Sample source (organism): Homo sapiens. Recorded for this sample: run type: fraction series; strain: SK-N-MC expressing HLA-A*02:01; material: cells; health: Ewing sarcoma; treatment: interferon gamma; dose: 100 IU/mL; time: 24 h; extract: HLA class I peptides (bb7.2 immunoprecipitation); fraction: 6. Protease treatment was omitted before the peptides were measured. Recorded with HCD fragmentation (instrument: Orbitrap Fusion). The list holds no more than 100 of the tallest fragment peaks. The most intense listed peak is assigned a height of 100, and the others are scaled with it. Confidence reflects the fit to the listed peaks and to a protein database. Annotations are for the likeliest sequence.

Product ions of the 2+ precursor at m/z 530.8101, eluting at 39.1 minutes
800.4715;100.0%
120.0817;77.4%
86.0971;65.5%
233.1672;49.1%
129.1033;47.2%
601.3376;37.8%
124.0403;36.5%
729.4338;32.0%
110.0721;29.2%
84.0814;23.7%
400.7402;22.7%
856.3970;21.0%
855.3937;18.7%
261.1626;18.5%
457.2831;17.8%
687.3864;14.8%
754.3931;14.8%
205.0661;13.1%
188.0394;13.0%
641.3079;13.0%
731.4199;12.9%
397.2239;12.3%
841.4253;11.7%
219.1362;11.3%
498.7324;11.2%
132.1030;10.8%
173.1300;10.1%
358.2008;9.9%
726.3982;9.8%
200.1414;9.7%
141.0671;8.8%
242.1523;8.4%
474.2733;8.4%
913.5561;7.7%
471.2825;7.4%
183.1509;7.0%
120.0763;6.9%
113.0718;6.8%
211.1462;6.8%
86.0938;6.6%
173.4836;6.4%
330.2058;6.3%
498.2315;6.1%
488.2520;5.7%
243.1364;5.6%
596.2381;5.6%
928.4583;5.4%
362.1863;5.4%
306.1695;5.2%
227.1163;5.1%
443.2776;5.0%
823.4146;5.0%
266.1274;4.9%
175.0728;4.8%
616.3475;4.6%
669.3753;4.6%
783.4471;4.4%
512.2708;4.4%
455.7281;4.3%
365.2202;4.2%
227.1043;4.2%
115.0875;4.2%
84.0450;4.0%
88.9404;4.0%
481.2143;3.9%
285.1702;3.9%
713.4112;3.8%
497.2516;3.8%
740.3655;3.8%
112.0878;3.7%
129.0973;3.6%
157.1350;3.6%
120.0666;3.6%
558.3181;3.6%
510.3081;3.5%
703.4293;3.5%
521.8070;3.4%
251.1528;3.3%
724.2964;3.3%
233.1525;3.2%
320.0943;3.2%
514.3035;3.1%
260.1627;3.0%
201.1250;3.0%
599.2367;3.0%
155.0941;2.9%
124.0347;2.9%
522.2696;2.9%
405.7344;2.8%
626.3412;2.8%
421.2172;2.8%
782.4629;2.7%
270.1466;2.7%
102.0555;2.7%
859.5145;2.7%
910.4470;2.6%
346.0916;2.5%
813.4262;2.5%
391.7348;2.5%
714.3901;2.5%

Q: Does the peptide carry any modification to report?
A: No modifications to list.

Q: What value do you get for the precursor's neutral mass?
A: Computed: 1059.606 Da. Method: (m/z − 1.00728) × 2.

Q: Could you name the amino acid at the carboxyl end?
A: L/I, that is, leucine or isoleucine.

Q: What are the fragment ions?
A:
  84.0450 imm(E-H2O)
  84.0814 imm(K-NH3)
  86.0971 imm(L/I)
  102.0555 imm(E)
  112.0878 imm(R-NH3)
  120.0817 imm(F)
  132.1030 y1
  200.1414 internal AK
  227.1043 internal PE
  233.1672 a2
  243.1364 y2-H2O
  261.1626 b2
  358.2008 y3
  365.2202 y6²⁺
  443.2776 internal AKSR
  457.2831 y8²⁺
  514.3035 y4
  521.8070 precursor-H2O²⁺
  601.3376 y5
  703.4293 b6
  729.4338 y6
  913.5561 y8

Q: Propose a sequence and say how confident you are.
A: FLAKSRPEL
Estimated confidence: high
Looks chimeric with: GM[Oxidation]DDDIHQL (2+), giving b2 205.0661, y2 260.1627, b3 320.0943, y3 397.2239, y4 510.3081, y6 740.3655, y7 855.3937